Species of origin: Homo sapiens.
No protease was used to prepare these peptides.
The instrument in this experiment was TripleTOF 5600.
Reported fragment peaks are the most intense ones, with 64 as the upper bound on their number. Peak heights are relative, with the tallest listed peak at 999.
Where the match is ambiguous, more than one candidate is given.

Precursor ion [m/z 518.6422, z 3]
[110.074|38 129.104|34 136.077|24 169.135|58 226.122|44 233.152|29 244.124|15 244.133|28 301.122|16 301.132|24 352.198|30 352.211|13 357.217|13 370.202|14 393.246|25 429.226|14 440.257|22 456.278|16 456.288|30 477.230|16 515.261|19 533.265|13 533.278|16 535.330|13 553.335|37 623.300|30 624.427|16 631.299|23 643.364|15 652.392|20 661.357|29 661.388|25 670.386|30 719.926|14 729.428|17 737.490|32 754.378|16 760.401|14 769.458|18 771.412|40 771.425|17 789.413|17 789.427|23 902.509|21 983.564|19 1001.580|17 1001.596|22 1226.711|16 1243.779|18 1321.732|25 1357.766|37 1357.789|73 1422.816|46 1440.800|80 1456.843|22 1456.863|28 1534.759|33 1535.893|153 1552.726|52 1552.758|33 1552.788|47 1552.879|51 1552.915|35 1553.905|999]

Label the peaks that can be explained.
y2 233.152; y3 370.202; y4 533.278; y5 661.357; y6 789.427; y7 902.509; y8 1001.580; y11 1357.789; y12 1456.843; b4 440.257; b5 553.335; b6 652.392; b11(2+) 661.388; b12 1422.816; y3-18 352.198; y4-18 515.261; y5-18 643.364; y6-18 771.412; y8-18 983.564; y11-18(2+) 670.386; y12-18(2+) 719.926; b5-18 535.330; a2 169.135; precursor 1553.905; int. DKI 357.217; int. KYH 429.226; Imm-H 110.074; Imm-Y 136.077

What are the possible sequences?
PVDKIVLQKYHTI 0.99

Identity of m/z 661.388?
It is b11(2+) at m/z 661.388: the first 11 residues (PVDKIVLQKYH), charge 2+.